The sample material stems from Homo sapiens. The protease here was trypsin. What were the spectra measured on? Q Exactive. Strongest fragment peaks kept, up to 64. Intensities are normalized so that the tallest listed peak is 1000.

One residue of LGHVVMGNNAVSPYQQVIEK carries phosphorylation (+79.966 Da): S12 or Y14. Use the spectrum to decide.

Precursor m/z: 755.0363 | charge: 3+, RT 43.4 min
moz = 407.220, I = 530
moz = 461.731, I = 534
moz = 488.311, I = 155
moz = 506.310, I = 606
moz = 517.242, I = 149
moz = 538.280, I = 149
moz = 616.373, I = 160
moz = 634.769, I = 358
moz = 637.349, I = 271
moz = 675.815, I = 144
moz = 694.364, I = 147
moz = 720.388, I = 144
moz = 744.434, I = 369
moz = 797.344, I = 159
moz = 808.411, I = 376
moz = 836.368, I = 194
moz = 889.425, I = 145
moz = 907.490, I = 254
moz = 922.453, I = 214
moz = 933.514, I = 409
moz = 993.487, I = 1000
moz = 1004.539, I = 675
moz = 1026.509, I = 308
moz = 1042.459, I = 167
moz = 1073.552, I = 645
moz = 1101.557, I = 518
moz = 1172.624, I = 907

site: S12 | peptide: LGHVVMGNNAVS[Phospho]PYQQVIEK. y7 at 907.490 and y8 at 1004.539: consistent with S12, not with Y14.

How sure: almost certain
Fragment annotation: 461.731 [b9++], 488.311 [y4], 506.310 [b5], 517.242 [internal PYQQ], 538.280 [b11-NH3++], 616.373 [y5], 637.349 [b6], 694.364 [b7], 744.434 [y6], 808.411 [b8], 907.490 [y7], 922.453 [b9], 993.487 [b10], 1004.539 [y8], 1026.509 [y19-H3PO4++], 1073.552 [y9-H3PO4], 1172.624 [y10-H3PO4]